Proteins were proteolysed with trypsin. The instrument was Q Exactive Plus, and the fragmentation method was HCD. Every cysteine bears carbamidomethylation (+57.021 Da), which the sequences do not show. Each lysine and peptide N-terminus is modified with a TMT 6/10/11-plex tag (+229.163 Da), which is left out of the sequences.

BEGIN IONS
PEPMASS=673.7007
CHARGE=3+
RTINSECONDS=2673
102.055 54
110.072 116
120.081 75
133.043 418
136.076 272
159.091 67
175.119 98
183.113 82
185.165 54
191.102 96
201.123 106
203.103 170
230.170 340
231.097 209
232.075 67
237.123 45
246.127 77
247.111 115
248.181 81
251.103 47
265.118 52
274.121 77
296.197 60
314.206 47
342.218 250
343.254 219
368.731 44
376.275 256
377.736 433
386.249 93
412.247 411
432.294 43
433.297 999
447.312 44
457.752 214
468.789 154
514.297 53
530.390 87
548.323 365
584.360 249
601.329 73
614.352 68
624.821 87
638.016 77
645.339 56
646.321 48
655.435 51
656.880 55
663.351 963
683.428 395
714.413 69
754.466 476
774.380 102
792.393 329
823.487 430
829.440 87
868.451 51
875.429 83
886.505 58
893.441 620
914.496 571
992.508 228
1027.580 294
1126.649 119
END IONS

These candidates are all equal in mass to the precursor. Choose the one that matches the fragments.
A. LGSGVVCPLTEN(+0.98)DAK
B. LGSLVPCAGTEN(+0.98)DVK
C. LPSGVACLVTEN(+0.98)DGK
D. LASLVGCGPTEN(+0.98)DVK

C
Series b and y, matched ions: 3 for A, 4 for B, 14 for C and 2 for D.

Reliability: almost certain
Fragment annotation:
- y2, 433.297
- y4, 663.351
- y6, 893.441
- b7, 914.496
- b6, 754.466
- imm. C(cam), 133.043
- b5, 683.428
- y3, 548.323
- tag ion, 230.170
- y5, 792.393
- b8, 1027.580
- y1, 376.275
- b4, 584.360
- y7, 992.508
- b1, 343.254
- int TE, 231.097
- int TE-CO, 203.103
- b9, 1126.649
- int VT, 201.123
- y5-H2O, 774.380
- y6-H2O, 875.429
- int VT-H2O, 183.113
- int CL, 274.121
- int CL-CO, 246.127
- int AC, 232.075
- int LVT-H2O, 296.197
- a7, 886.505
- y4-H2O, 645.339
- imm. E, 102.055
- a5, 655.435
- y4-NH3, 646.321
- int LVT, 314.206